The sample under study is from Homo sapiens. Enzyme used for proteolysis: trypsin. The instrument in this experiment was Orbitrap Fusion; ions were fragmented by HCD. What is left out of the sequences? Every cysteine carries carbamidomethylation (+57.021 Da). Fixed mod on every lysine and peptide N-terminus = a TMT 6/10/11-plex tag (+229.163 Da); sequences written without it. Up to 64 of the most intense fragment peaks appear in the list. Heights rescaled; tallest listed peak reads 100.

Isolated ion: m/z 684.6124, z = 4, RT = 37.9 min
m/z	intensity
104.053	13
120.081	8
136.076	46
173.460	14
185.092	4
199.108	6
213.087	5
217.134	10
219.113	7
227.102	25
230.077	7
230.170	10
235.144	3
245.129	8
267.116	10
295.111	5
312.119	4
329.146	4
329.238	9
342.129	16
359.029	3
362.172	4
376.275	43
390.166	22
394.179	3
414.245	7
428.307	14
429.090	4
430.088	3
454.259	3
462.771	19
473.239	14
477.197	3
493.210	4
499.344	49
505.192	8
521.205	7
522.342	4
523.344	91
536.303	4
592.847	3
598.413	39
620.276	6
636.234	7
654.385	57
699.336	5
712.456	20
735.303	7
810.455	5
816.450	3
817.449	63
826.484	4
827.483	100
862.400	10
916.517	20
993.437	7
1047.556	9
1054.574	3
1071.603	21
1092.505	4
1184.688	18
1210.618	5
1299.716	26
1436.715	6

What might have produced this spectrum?
VVAVNDPFIDPEYMVYMFK, probability 99%

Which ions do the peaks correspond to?
376.275 → y1
523.344 → y2
654.385 → y3
817.449 → y4
916.517 → y5
1047.556 → y6
1210.618 → y7
1436.715 → y9
329.238 → b1
428.307 → b2
499.344 → b3
598.413 → b4
712.456 → b5
827.483 → b6
1071.603 → b8
1184.688 → b9
1299.716 → b10
810.455 → b6-NH3
1054.574 → b8-NH3
185.092 → DP-CO internal
199.108 → PE-CO internal
213.087 → DP internal
217.134 → PF-CO internal
227.102 → PE internal
230.077 → ND internal
245.129 → PF internal
267.116 → YM-CO internal
295.111 → YM internal
329.146 → VND internal
342.129 → DPE internal
390.166 → PEY internal
394.179 → YMV internal
473.239 → DPFI internal
505.192 → DPEY internal
521.205 → PEYM internal
620.276 → PEYMV internal
699.336 → PFIDPE internal
104.053 → imm. M
120.081 → imm. F
136.076 → imm. Y
230.170 → cleaved tag

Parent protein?
Glyceraldehyde-3-phosphate dehydrogenase, testis-specific (GAPDHS, O14556), residues 101 to 119.